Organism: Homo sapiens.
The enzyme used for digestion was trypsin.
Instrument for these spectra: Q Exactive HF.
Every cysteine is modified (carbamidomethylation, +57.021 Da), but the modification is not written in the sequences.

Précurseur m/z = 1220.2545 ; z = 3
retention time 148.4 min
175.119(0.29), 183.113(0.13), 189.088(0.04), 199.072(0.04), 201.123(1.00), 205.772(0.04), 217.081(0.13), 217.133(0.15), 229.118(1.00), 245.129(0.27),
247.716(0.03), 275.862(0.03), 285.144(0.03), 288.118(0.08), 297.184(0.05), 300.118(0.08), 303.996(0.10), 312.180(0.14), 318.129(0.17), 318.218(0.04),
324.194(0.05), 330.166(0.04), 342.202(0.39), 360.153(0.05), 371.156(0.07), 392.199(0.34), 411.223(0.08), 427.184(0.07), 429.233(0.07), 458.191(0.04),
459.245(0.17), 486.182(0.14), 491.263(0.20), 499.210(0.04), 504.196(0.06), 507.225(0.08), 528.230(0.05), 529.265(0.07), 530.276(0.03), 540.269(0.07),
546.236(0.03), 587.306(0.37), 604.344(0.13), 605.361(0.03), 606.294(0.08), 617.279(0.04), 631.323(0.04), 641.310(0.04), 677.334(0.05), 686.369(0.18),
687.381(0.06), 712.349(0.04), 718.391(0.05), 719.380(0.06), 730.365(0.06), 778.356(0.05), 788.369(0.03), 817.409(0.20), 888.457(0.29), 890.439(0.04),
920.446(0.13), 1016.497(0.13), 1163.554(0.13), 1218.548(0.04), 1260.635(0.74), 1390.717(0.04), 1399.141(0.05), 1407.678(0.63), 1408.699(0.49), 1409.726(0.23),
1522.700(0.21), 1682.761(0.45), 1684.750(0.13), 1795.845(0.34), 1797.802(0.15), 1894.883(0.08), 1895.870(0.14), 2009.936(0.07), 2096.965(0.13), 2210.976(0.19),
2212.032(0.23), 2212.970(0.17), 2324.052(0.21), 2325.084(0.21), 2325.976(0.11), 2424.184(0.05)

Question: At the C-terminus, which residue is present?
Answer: Arginine, symbol R.

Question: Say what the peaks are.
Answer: [(175.119, "y1"), (189.088, "internal-SE-CO"), (199.072, "internal-SE-H2O"), (201.123, "a2"), (217.081, "internal-SE"), (217.133, "internal-PF-CO"), (229.118, "b2"), (245.129, "internal-PF"), (288.118, "internal-TAD"), (300.118, "internal-SET-H2O"), (312.180, "y2"), (318.129, "internal-SET"), (324.194, "b3-H2O"), (330.166, "internal-LSE"), (342.202, "b3"), (360.153, "internal-DPF"), (392.199, "internal-PFF"), (411.223, "b4-H2O"), (429.233, "b4"), (459.245, "y3"), (491.263, "internal-PFFV"), (507.225, "internal-DPFF"), (540.269, "b5-H2O"), (587.306, "y4"), (604.344, "internal-PFFVL"), (641.310, "b6-H2O"), (686.369, "y5"), (712.349, "b7-H2O"), (718.391, "internal-PFFVLN"), (730.365, "b7"), (817.409, "y6"), (888.457, "y7"), (1016.497, "y8"), (1218.548, "b11-H2O"), (1260.635, "y10"), (1399.141, "y23-NH3(2+)"), (1407.678, "y11"), (1522.700, "y12"), (1682.761, "y13"), (1795.845, "y14"), (1894.883, "y15"), (1895.870, "y15 13C"), (2009.936, "y16"), (2096.965, "y17"), (2210.976, "y18"), (2324.052, "y19")]

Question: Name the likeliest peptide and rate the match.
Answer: DLLSETADPFFVLNSDVICDFPFQAMVQFHR
Estimated probability: 99%

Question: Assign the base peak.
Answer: The m/z 201.123 peak is a2, meaning the first 2 residues (DL), charge 1+, minus CO.

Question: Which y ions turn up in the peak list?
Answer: y1, y2, y3, y4, y5, y6, y7, y8, y10, y11, y12, y13, y14, y15, y16, y17, y18 and y19.

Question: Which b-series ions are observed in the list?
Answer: b2, b3, b4 and b7.

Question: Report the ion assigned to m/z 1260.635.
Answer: Identity of m/z 1260.635: y10 - the last 10 residues (PFQAMVQFHR), charge 1+.